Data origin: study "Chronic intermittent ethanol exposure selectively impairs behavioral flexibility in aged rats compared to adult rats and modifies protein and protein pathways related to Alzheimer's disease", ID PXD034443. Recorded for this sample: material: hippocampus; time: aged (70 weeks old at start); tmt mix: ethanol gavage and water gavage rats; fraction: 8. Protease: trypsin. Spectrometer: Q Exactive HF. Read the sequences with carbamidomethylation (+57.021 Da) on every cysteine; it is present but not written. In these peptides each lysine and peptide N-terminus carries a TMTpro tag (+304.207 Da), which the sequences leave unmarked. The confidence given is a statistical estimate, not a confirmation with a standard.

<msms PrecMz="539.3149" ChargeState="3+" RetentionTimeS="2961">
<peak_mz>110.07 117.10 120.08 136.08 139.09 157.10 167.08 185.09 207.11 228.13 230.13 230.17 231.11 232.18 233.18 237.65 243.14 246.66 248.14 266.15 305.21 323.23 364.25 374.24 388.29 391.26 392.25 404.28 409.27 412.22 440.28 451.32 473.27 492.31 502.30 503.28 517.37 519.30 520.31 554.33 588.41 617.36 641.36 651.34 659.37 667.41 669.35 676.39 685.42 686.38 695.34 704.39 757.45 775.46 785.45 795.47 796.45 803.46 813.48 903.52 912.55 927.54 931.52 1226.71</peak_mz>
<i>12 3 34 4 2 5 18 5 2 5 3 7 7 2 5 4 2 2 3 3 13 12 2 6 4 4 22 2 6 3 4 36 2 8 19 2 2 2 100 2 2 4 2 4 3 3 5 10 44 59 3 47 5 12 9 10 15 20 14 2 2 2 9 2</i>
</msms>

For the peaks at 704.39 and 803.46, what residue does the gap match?
The match is valine (V): gap 99.07, residue mass 99.07.

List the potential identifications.
SQPSVQFSK
P(correct): 0.99

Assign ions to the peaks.
120.08	imm(F)
157.10	int. PS-CO
167.08	int. PS-H2O
185.09	int. PS
228.13	int. VQ
305.21	whole tag
364.25	a1
392.25	b1
412.22	int. QPSV
451.32	y1
492.31	a2
502.30	b2-H2O
503.28	b2-NH3
520.31	b2
617.36	b3
667.41	y3-H2O
676.39	a4
685.42	y3
686.38	b4-H2O
704.39	b4
775.46	a5
785.45	b5-H2O
795.47	y4-H2O
796.45	y4-NH3
803.46	b5
813.48	y4
903.52	a6
912.55	y5
931.52	b6